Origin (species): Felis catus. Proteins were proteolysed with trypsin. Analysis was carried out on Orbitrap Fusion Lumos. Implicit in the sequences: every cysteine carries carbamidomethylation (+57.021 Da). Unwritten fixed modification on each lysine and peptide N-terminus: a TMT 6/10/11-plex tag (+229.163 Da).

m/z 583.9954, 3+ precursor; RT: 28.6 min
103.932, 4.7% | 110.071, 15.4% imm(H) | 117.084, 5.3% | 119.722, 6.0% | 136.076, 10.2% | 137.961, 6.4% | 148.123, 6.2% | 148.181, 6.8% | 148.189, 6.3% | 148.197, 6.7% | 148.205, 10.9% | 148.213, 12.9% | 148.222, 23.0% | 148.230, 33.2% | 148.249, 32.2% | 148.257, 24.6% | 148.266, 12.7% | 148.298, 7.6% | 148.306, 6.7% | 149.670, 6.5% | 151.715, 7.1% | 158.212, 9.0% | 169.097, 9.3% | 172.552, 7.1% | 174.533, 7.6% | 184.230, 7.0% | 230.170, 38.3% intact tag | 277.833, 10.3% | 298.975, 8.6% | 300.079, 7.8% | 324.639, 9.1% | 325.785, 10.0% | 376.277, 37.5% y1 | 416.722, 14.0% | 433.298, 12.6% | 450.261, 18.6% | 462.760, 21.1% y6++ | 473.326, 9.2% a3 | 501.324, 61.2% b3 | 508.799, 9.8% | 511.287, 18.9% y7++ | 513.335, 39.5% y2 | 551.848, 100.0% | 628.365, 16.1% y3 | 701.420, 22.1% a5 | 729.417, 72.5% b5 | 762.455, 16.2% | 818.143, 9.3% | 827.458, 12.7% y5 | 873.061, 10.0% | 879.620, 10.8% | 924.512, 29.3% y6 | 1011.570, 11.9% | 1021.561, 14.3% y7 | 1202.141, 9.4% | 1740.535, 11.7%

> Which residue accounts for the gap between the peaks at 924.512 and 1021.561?
With a residue mass of 97.053, proline (P) matches the gap of 97.049.

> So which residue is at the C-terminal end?
Residue: lysine (K).

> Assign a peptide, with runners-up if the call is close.
TVAPMPPAQDHK
Estimated confidence: confident
Alternatives: n/a